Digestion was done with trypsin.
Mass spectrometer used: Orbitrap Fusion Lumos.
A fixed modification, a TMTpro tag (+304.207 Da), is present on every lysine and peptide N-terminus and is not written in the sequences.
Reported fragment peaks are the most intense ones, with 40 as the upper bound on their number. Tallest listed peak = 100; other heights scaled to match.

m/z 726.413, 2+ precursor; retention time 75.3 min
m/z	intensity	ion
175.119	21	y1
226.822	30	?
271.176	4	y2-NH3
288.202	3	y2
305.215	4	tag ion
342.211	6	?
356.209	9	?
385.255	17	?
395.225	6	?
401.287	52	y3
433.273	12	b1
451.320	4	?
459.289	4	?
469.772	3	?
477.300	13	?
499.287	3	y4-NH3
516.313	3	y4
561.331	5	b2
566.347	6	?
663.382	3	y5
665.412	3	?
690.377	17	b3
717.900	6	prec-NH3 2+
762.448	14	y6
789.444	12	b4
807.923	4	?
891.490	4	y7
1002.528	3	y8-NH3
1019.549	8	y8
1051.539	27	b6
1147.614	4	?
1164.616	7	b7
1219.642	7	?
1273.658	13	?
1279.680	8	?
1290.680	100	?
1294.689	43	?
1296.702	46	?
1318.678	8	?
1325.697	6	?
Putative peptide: QQEVFDLIR, probability 99%
Mods: only the fixed ones
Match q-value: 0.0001
Observed mass: 1450.811 Da
Residues the ladder does not order: none